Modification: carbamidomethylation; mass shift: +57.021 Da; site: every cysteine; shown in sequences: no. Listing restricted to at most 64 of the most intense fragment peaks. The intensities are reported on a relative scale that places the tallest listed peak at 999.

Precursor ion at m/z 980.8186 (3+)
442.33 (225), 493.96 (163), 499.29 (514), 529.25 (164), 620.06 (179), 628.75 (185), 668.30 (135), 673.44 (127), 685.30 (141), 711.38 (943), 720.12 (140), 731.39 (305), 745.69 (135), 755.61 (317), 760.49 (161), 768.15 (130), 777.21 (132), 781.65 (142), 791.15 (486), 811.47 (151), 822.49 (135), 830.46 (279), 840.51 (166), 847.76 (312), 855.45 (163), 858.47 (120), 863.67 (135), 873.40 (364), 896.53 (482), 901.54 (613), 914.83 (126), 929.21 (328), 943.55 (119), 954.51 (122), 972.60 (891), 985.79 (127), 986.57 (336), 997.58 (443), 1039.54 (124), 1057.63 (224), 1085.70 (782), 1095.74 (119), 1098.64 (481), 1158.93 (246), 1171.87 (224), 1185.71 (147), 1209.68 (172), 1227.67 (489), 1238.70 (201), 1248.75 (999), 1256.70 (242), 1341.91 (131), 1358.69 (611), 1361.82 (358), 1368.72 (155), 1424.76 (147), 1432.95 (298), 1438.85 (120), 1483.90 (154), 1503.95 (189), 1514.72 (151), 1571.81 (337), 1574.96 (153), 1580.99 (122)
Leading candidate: QGQPSFDLIAQALGGVMETTGQPDGPPTK (almost certain, 99%)
PTMs: none; Chemical formula: C127H202N34O44S; Cleavages seen: 17 of 28; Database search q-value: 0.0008; Order not fixed by the main ion series: Q1-D7, G21-Q22, P23-D24, P26-K29
What each peak is: 442.33 = y4 | 499.29 = y5 | 711.38 = y7 | 896.53 = y9 | 997.58 = y10 | 1098.64 = y11 | 1227.67 = y12 | 1358.69 = y13 | 1514.72 = y15 | 1571.81 = y16 | 760.49 = b7 | 873.40 = b8 | 986.57 = b9 | 493.96 = b9++ | 1057.63 = b10 | 1185.71 = b11 | 1256.70 = b12 | 1483.90 = b15 | 972.60 = b19++ | 822.49 = y8-NH3 | 1209.68 = y12-H2O | 855.45 = b8-H2O | 1039.54 = b10-H2O | 1238.70 = b12-H2O

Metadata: The sample: run type: fraction series; organism: Candidatus Nanohaloarchaeum antarcticus with Halorubrum lacusprofundi (enrichment co-culture); material: cells (whole cell protein extract); extract: SDS-PAGE gel slice, in-gel trypsin digest; fraction: gel slice below 52 kDa. Protease for the digest: trypsin. The measurements were made on Orbitrap Fusion Lumos. The fragment scans are low resolution (about ±0.5 m/z).